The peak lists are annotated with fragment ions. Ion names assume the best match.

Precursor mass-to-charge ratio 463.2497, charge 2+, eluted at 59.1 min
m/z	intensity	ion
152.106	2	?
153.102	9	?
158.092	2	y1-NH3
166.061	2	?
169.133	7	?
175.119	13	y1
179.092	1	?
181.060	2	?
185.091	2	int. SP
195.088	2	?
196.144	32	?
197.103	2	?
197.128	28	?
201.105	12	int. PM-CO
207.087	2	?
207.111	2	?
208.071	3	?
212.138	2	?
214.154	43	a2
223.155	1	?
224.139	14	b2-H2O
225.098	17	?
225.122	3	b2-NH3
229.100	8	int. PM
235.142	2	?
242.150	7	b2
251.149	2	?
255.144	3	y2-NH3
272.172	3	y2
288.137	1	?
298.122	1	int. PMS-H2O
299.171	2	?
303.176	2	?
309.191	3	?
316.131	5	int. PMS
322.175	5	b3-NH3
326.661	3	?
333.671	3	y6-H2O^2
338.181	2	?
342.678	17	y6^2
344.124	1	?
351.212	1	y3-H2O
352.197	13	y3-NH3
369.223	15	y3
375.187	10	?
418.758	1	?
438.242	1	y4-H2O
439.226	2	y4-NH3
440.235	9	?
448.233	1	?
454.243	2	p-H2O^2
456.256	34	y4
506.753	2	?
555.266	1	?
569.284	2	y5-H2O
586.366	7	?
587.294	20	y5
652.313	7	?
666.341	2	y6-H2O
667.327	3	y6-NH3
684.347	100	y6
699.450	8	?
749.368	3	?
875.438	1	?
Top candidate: QLPMSPPR
Confidence in the match: high
Modifications: none; Elemental formula: C40H68N12O11S; Share of listed intensity explained: 65%; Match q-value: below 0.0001; Species: Ruegeria pomeroyi

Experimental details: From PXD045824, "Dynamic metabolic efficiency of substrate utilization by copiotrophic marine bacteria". Organisms in this study: Alteromonas macleodii and Ruegeria pomeroyi DSS-3. Experimental condition: strain: DSS-3; material: cells; medium: acetate. Protein cleavage by trypsin. Acquisition was done on Orbitrap Fusion.